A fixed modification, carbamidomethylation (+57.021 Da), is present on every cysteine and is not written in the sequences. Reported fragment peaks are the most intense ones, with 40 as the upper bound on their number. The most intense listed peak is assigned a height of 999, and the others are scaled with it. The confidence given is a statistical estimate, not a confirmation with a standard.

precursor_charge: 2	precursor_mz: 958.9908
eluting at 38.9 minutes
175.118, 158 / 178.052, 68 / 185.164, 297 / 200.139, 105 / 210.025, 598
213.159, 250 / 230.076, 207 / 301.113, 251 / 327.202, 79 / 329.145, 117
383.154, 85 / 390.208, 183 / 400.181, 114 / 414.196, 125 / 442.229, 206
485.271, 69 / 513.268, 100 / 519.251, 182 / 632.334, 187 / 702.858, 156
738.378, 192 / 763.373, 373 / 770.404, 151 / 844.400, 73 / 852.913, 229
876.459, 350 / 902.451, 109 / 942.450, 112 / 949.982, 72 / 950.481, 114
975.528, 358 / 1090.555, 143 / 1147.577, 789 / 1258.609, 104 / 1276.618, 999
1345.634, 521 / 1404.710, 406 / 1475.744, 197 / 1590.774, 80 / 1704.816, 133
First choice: IVNDAKEGDVIMLENTR - very strong, 99%
Calculated monoisotopic mass: 1915.9673 Da; Explained intensity: 85%; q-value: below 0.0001; Precursor neutral mass: 1915.967 Da
Marked peaks: 175.118 -> y1; 390.208 -> y3; 519.251 -> y4; 632.334 -> y5; 763.373 -> y6; 876.459 -> y7; 975.528 -> y8; 1090.555 -> y9; 1147.577 -> y10; 1276.618 -> y11; 1404.710 -> y12; 702.858 -> y12++; 1475.744 -> y13; 738.378 -> y13++; 1590.774 -> y14; 1704.816 -> y15; 852.913 -> y15++; 902.451 -> y16++; 213.159 -> b2; 327.202 -> b3; 442.229 -> b4; 513.268 -> b5; 770.404 -> b7; 942.450 -> b9; 1258.609 -> y11-H2O; 844.400 -> y15-NH3++; 185.164 -> a2; 485.271 -> a5; 949.982 -> precursor-H2O++; 950.481 -> precursor-NH3++; 200.139 -> AK internal; 230.076 -> ND internal; 301.113 -> NDA internal; 329.145 -> VND internal; 400.181 -> VNDA internal

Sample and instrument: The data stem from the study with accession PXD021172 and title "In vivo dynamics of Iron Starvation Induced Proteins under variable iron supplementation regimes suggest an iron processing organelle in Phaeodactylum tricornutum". Origin (species): Phaeodactylum tricornutum. Sample details: material: cells. Proteolysis: trypsin. MS instrument: Q Exactive Plus.